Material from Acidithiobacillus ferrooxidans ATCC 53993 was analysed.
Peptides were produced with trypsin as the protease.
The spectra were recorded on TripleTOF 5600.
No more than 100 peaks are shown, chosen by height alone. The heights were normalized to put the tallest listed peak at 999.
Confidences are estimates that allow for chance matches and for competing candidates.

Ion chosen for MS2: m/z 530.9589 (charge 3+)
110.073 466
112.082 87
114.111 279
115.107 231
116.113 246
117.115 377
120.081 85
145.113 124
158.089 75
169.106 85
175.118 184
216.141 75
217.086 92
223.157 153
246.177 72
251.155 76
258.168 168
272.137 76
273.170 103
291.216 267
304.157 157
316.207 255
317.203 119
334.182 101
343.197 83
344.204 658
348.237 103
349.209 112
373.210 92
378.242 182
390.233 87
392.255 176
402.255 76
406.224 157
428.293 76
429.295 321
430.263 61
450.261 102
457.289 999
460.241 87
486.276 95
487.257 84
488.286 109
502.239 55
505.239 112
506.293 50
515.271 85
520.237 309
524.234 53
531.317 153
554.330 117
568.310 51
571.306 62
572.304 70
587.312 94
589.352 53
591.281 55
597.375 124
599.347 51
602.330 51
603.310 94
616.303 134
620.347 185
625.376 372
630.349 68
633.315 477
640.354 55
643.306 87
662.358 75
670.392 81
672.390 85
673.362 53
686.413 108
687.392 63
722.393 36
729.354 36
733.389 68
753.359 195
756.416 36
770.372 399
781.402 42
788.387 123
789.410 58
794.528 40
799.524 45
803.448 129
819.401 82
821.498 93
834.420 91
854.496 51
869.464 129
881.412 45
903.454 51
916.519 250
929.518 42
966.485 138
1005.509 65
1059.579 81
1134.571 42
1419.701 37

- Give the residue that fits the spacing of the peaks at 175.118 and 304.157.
  The interval measures 129.039 and matches glutamate (E), residue mass 129.043.

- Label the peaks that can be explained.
  110.073 -> imm(H); 114.111 -> tag reporter; 115.107 -> tag reporter; 116.113 -> tag reporter; 117.115 -> tag reporter; 158.089 -> y1-NH3; 175.118 -> y1; 273.170 -> b2; 304.157 -> y2; 316.207 -> a3; 344.204 -> b3; 429.295 -> a4; 457.289 -> b4; 520.237 -> y4; 554.330 -> b5; 616.303 -> y5-NH3; 625.376 -> b6; 633.315 -> y5; 753.359 -> y6-NH3; 770.372 -> y6; 821.498 -> b8; 869.464 -> y7; 966.485 -> y8; 1134.571 -> y10

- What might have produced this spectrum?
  {"[+144.1021]-AGALPAPVHISEER": "99%"}

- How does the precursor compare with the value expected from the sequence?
  The error is -6.2 ppm, given a calculated m/z of 530.9622.

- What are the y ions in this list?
  y1, y2, y4, y5, y6, y7, y8 and y10.

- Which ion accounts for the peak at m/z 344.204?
  Assignment for m/z 344.204: b3, i.e. the first 3 residues (AGA), charge 1+.